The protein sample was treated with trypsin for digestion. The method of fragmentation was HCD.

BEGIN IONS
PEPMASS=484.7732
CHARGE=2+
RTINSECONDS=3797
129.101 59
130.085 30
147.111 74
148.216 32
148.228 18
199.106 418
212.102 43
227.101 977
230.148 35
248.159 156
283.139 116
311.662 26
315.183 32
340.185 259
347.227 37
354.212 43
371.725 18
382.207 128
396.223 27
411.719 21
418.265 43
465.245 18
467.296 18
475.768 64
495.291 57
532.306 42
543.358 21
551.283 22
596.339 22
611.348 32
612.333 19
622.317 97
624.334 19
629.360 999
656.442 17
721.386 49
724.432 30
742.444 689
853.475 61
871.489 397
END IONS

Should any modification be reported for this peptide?
None to report.

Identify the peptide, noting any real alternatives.
PELPNAVTK (0.99)

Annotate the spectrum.
629.360 y6
227.101 b2
742.444 y7
199.106 a2
871.489 y8
340.185 b3
248.159 y2
382.207 int(PNAV)
283.139 int(PNA)
622.317 b6
147.111 y1
475.768 prec-H2O^2+
853.475 y8-H2O
129.101 y1-H2O
721.386 b7
418.265 y4
212.102 int(PN)
532.306 y5
347.227 y3
230.148 y2-H2O
611.348 y6-H2O
315.183 y6^2+
724.432 y7-H2O
130.085 y1-NH3
396.223 int(LPNA)
551.283 b5
612.333 y6-NH3
371.725 y7^2+